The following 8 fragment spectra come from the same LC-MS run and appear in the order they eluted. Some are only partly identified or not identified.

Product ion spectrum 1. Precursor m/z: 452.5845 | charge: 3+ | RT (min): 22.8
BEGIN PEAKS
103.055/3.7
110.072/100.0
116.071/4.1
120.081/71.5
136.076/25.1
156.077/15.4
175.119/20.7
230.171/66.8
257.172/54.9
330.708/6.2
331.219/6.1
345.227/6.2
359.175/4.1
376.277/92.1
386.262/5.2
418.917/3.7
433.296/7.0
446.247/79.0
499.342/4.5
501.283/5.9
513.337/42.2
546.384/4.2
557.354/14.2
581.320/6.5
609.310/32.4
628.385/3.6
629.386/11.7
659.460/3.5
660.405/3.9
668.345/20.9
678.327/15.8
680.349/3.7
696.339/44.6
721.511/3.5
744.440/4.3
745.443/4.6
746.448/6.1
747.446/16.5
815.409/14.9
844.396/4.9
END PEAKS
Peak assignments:
  110.072 Imm-H
  120.081 Imm-F
  136.076 Imm-Y
  230.171 tag ion
  257.172 y2²⁺
  330.708 y3²⁺
  331.219 b1
  376.277 y1
  446.247 b2
  513.337 y2
  581.320 a3
  609.310 b3
  660.405 y3
  668.345 a4
  678.327 b4-H2O
  696.339 b4
Potential peptides:
1) [TMT6plex]-TDYSFHK[TMT6plex] [confident]

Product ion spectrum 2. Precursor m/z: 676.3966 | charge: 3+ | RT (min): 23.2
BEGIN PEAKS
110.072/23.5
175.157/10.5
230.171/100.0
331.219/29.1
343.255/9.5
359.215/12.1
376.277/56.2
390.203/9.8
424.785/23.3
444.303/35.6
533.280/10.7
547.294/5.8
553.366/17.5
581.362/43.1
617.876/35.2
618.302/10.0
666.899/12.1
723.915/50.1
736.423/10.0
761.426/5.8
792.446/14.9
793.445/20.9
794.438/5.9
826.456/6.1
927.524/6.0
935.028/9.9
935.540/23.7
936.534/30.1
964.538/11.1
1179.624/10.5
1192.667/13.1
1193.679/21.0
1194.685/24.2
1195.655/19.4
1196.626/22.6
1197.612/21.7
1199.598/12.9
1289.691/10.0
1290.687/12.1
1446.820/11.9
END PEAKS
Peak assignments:
  110.072 Imm-H
  230.171 tag ion
  331.219 b1
  376.277 y1
  424.785 y3²⁺
  444.303 b2
  553.366 a3
  581.362 b3
  617.876 y7²⁺
  723.915 y9²⁺
  792.446 y10²⁺
  793.445 b5
  826.456 b11²⁺
  1179.624 b9
  1446.820 y9
Potential peptides:
1) [TMT6plex]-TLHPDLGTDK[TMT6plex]DK[TMT6plex] [confident]

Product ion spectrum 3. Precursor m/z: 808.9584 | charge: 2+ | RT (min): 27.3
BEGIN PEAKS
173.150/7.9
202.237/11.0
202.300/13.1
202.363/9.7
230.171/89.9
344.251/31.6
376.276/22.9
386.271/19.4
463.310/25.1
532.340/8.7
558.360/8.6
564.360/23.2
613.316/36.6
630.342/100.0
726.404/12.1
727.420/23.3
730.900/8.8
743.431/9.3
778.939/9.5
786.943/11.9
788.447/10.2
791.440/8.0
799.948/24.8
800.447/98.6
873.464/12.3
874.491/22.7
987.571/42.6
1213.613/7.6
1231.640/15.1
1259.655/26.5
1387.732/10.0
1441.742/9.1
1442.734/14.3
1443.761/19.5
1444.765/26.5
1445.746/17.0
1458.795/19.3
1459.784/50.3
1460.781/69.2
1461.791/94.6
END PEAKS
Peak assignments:
  230.171 tag ion
  376.276 y1
  386.271 b1
  463.310 y2
  564.360 y3
  613.316 b3-NH3
  630.342 b3
  726.404 b4-NH3
  727.420 y4
  743.431 b4
  799.948 precursor-H2O²⁺
  800.447 precursor-NH3²⁺
  873.464 b5-NH3
  874.491 y5
  987.571 y6
  1213.613 y8-H2O
  1231.640 y8
Potential peptides:
1) [TMT6plex]-REDIFYTSK[TMT6plex] [confident]

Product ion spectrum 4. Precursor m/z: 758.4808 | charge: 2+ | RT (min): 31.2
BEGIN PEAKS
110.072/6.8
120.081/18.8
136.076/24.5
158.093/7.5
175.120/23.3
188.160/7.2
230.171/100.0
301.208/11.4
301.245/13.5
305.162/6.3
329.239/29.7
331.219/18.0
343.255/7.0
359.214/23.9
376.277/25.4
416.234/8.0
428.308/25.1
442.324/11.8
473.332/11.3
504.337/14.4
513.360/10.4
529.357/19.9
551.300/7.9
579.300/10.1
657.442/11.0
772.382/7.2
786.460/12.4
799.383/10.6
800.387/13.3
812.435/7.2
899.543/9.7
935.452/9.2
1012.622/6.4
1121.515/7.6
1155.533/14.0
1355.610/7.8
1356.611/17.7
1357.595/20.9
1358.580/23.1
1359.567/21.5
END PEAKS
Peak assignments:
  230.171 tag ion
  343.255 b1
  376.277 y1
  504.337 y2
  786.460 b5
  899.543 b6
  1012.622 b7
Potential peptides:
1) [TMT6plex]-LEVTNILQK[TMT6plex] [probable]

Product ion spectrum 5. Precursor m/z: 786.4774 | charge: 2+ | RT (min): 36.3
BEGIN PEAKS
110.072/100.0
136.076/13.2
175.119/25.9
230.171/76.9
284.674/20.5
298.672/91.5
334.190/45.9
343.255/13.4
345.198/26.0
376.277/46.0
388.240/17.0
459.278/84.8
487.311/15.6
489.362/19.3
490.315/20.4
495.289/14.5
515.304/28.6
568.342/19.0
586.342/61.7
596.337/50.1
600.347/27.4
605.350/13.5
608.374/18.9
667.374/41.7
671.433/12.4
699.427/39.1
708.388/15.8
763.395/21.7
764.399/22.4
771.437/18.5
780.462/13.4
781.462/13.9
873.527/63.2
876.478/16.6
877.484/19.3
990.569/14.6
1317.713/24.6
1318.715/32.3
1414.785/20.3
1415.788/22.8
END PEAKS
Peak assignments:
  230.171 tag ion
  345.198 b1
  376.277 y1
  487.311 a3
  489.362 y2
  515.304 b3
  586.342 b4
  671.433 y4-H2O
  699.427 b5
  873.527 y6
Potential peptides:
1) [TMT6plex]-DGLALPSAELK[TMT6plex] [confident]

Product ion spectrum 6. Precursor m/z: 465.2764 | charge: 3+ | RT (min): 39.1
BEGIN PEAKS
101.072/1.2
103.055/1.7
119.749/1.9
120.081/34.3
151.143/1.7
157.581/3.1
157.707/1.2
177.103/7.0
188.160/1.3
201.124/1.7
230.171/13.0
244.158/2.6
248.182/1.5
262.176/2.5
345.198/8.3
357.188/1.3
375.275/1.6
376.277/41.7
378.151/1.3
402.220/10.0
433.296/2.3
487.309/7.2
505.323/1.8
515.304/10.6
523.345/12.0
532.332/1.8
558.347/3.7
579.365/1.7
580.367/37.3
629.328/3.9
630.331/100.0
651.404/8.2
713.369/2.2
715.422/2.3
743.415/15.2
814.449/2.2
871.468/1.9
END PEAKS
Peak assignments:
  120.081 Imm-F
  230.171 tag ion
  262.176 y2²⁺
  345.198 b1
  376.277 y1
  402.220 b2
  487.309 a3
  515.304 b3
  523.345 y2
  580.367 y3
  630.331 b4
  651.404 y4
  715.422 a5
  743.415 b5
  814.449 b6
  871.468 b7
Potential peptides:
1) [TMT6plex]-DGIDLAGFK[TMT6plex] [confident]

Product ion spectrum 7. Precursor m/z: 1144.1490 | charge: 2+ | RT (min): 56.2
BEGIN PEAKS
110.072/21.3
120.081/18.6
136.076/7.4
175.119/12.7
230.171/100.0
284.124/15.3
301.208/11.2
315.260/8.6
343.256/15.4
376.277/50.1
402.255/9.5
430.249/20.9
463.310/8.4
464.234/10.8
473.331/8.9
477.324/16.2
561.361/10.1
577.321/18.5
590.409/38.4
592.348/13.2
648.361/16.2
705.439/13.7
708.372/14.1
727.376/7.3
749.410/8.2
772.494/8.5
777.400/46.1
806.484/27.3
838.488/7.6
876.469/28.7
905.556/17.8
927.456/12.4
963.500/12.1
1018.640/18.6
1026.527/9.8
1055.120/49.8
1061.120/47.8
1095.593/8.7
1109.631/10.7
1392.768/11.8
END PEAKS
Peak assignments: nothing assigned
Potential peptides: unknown

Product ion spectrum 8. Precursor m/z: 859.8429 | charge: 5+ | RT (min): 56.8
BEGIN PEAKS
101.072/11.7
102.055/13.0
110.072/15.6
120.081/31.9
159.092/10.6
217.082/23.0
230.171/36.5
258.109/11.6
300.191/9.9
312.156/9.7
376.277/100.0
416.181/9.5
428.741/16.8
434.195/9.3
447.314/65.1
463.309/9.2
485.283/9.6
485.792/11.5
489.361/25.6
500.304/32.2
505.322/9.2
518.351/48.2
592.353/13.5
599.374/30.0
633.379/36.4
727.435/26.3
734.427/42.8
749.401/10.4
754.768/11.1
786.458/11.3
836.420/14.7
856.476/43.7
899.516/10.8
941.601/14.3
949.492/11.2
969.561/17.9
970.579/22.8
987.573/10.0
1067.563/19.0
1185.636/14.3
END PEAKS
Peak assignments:
  101.072 Imm-Q
  102.055 Imm-E
  110.072 Imm-H
  217.082 internal-SE
  230.171 tag ion
  258.109 internal-QE
  376.277 y1
  447.314 y2
  485.283 y8-H2O²⁺
  500.304 b3
  518.351 y3
  599.374 b4
  633.379 y4
  727.435 b5
  734.427 y5
  856.476 b6
  969.561 b7
  987.573 y8
  1185.636 b9
Potential peptides:
1) [TMT6plex]-VGNVQELSELSEQVLETLHDAM[Oxidation]HETLC[Carbamidomethyl]PGVTDAAK[TMT6plex] [probable]

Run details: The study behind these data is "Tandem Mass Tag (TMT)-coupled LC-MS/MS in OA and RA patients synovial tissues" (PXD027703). The sample was taken from Homo sapiens. Quantitative proteomics comparing synovial tissue from rheumatoid arthritis and osteoarthritis patients undergoing joint replacement. Patient samples were pooled into three groups per disease, TMT-labelled, combined into one multiplex and fractionated by high pH reversed phase; each run is one fraction of the mixed sample. Recorded for this sample: run type: fraction series; material: synovial tissue; mixed groups: rheumatoid arthritis pools and osteoarthritis pools; extract: high pH reversed-phase peptide fraction. The enzyme used for digestion was trypsin. These are HCD spectra acquired on Q Exactive.